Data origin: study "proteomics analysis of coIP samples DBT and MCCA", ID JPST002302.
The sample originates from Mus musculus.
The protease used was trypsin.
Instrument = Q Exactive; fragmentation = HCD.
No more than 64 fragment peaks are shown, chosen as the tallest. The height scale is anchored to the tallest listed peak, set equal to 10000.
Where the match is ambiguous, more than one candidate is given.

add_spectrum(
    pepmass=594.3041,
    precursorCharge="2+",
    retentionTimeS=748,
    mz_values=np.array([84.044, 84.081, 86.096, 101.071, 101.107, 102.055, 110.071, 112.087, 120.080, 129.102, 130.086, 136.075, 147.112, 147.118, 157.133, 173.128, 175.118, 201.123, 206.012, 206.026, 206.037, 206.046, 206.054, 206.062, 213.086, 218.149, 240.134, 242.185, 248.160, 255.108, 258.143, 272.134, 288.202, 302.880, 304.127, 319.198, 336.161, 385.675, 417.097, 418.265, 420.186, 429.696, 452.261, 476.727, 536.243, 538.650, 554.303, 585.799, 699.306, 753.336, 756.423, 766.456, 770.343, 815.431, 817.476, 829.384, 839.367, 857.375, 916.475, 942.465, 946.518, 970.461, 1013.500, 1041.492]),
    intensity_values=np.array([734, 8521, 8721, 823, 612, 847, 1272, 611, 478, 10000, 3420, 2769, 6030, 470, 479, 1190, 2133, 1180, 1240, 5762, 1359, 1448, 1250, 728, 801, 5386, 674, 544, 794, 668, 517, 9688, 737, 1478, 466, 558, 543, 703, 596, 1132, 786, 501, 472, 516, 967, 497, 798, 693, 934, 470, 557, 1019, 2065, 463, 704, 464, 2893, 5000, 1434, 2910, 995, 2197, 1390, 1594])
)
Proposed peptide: RN[Deamidated]TYYASIAK (0.99)
Molecular formula: C53H82N14O17 | Error: -3.9 ppm | Matched intensity: 71% | Cleavages seen: 8 of 9 | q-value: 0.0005 | Order not shown by the fragments: R1-N2
Assignments:
ion	m/z
y1-H2O	129.102
b2	272.134
immonium L/I	86.096
immonium K-NH3	84.081
y1	147.112
y2	218.149
b7	857.375
y1-NH3	130.086
a8	942.465
b7-H2O	839.367
immonium Y	136.075
b8	970.461
b6	770.343
b9	1041.492
y8	916.475
a9	1013.500
y2-NH3	201.123
y4	418.265
b4	536.243
b5	699.306
b7-H2O++	420.186
b6++	385.675
b2-NH3	255.108
immonium K	101.107
immonium R-NH3	112.087
b8-H2O++	476.727
a7	829.384
y7	815.431